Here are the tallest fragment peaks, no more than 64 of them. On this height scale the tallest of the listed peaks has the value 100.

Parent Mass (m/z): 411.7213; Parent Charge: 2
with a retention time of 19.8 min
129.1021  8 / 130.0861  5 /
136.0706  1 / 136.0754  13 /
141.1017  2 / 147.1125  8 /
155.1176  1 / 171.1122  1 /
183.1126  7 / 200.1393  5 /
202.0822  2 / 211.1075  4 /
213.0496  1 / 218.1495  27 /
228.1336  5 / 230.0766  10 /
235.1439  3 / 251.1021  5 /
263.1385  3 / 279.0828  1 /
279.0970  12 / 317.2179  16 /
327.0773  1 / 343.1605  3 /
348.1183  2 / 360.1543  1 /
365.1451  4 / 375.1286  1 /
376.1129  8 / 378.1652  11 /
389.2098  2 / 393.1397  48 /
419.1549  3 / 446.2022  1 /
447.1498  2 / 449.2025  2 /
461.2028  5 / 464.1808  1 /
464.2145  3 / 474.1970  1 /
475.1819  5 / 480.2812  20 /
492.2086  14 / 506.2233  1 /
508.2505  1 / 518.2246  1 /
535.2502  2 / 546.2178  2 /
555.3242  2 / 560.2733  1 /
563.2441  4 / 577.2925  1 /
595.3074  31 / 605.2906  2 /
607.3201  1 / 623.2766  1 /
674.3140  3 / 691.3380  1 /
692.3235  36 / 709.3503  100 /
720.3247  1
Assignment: LNDYVAK
Est. probability: 0.45
Not ruled out: NLDYVAK 0.30
Observed mass: 821.428 Da
Explained peaks, taking the likeliest candidate: 147.1125: y1; 218.1495: y2; 317.2179: y3; 480.2812: y4; 595.3074: y5; 709.3503: y6; 228.1336: b2; 343.1605: b3; 506.2233: b4; 605.2906: b5; 129.1021: y1-H2O; 130.0861: y1-NH3; 577.2925: y5-H2O; 691.3380: y6-H2O; 692.3235: y6-NH3; 211.1075: b2-NH3; 200.1393: a2; 171.1122: VA internal; 202.0822: ND-CO internal; 230.0766: ND internal; 235.1439: YV-CO internal; 251.1021: DY-CO internal; 263.1385: YV internal; 279.0970: DY internal; 378.1652: DYV internal; 393.1397: NDY internal; 449.2025: DYVA internal; 492.2086: NDYV internal; 136.0754: immonium Y

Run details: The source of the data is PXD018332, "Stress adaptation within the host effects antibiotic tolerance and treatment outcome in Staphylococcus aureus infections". Sample organism: Staphylococcus aureus. Sample details: extract: insoluble protein fraction, trypsin digest. Protease for the digest: trypsin. Note that the instrument was Q Exactive.